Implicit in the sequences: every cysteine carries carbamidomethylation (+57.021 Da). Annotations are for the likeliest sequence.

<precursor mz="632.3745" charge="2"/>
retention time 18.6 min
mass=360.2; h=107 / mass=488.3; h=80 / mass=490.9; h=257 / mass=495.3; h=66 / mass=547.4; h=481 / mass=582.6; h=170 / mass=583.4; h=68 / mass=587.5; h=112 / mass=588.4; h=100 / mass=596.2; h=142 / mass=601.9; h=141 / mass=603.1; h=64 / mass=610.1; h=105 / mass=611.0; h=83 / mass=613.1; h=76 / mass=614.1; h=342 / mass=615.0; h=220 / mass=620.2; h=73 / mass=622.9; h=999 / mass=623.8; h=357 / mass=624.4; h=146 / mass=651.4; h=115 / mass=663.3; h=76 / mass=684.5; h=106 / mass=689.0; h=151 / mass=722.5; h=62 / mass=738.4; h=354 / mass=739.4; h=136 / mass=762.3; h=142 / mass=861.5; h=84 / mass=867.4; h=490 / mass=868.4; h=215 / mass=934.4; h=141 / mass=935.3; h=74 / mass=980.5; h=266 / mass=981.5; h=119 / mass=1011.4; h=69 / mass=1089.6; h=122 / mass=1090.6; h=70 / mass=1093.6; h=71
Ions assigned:
360.2 y3+
488.3 y4+
490.9 y8++
547.4 y9++
622.9 parent-H2O++
651.4 y5+
738.4 y6+
739.4 y6+ 13C
867.4 y7+
868.4 y7+ 13C
980.5 y8+
981.5 y8+ 13C
1089.6 b10+
1090.6 b10+ 13C
1093.6 y9+
First choice: VAIIESYKGKR
Match probability: 0.99
Mods: none
Elemental formula: C57H98N16O16
Mass error: -0.2 ppm
Share of listed intensity explained: 55%
Cleavages seen: 8 of 10
Protein match: Platelet glycoprotein 4 (Cd36, Q08857)
Location: 224-234
Species: Mus musculus
Precursor neutral mass: 1262.734 Da
Order not shown by the fragments: V1-A2, G9-K10

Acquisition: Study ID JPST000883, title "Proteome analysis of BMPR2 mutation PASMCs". The material is from Mus musculus. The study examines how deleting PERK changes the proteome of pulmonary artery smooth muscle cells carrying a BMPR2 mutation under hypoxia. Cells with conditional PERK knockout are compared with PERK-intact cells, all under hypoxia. Enzymatic digestion was performed using trypsin. The instrument was Orbitrap Fusion ETD. Fragment masses are of low resolution, good to about 0.5 m/z.